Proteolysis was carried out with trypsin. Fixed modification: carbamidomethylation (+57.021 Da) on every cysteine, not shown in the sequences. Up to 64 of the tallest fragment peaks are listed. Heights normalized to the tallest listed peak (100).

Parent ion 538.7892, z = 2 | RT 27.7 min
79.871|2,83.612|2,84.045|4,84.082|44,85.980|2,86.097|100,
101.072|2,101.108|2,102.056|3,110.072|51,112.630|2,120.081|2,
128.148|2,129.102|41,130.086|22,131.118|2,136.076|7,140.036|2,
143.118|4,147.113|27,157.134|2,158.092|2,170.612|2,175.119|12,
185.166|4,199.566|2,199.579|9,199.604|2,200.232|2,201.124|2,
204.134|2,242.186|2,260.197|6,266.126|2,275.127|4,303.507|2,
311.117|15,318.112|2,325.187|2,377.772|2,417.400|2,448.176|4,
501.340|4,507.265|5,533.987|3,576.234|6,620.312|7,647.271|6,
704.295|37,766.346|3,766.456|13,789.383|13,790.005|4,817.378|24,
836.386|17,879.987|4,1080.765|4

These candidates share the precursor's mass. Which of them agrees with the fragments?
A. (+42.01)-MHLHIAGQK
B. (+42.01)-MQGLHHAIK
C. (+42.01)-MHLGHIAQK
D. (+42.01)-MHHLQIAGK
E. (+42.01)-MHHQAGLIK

E fits best. Count of matched b and y ions: 3 for A, 3 for B, 3 for C, 5 for D and 10 for E.

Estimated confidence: almost certain
Ions assigned:
m/z 147.113: y1
m/z 260.197: y2
m/z 501.340: y5
m/z 766.456: y7
m/z 311.117: b2
m/z 448.176: b3
m/z 576.234: b4
m/z 647.271: b5
m/z 704.295: b6
m/z 817.378: b7
m/z 129.102: y1-H2O
m/z 130.086: y1-NH3
m/z 242.186: y2-H2O
m/z 789.383: a7
m/z 266.126: HQ internal
m/z 275.127: HH internal
m/z 84.045: imm Q-NH3
m/z 84.082: imm K-NH3
m/z 86.097: imm L/I
m/z 101.072: imm Q
m/z 101.108: imm K
m/z 110.072: imm H